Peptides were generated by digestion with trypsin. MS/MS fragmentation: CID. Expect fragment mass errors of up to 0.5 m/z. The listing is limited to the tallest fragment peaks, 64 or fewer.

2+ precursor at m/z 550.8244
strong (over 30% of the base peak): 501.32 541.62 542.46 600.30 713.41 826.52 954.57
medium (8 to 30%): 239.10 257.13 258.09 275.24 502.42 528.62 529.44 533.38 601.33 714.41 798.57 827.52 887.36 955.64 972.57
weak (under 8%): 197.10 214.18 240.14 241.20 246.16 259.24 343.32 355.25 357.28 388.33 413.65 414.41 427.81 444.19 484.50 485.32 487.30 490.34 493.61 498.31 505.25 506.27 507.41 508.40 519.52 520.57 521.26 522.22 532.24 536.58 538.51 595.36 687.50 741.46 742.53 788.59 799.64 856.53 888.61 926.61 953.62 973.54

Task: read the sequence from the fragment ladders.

The precursor, m/z 550.8244 with charge state 2+, has neutral mass 1099.634 Da.

Reading the y ions from the C-terminus, with water plus a proton (19.018) as the start:
y2 275.24: +256.22 = possibly K/Q + K/Q
y3 388.33: +113.09 = L/I
y4 501.32: +112.99 = L/I
y 687.50: +186.18 = a gap that may be W, or A + D, or E + G, or S + V (this step gives no order)
y 788.59: +101.09 = T
Going from the last y ion to the whole peptide (MH+): 312.05 = possibly R + R

b ions: N-terminus first, starting mass one proton (1.007):
b2 214.18: +213.17 = a gap that may be G + R, or N + V (this step gives no order)
b 485.32: +271.14 = a gap that may be D + R (this step gives no order)
b 600.30: +114.98 = D
b 713.41: +113.11 = L/I
b 826.52: +113.11 = L/I
b 954.57: +128.05 = K/Q
Interval from the last b ion to the full peptide (MH+ less H2O): 128.06 = K/Q

b 214.18 plus y 788.59 differs from the neutral mass plus two protons by 98.88 = V
b 485.32 plus y 687.50 differs from the neutral mass plus two protons by 71.17 = A

These singly charged ions give only part of the sequence: {213.17}VTADLL(K/Q)(K/Q). Mass does not tell L from I, so L stands for either.

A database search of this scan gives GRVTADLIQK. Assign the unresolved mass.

213.17 = GR (calculated 213.123)
Total: 1099.635 Da calculated, 1099.634 Da from the precursor.

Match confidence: firm, 99%
Identified fragments: b8 (826.52) | b6 (600.30) | b7 (713.41) | y4 (501.32) | b9 (954.57) | prec-H2O^2 (541.62) | b8 13C (827.52) | y2-NH3 (258.09) | b9 13C (955.64) | b6 13C (601.33) | b7 13C (714.41) | y2-H2O (257.13) | y4 13C (502.42) | y2 (275.24) | y3 (388.33) | y7 (788.59) | b5 (485.32) | y6 (687.50) | b2-NH3 (197.10) | b2 (214.18)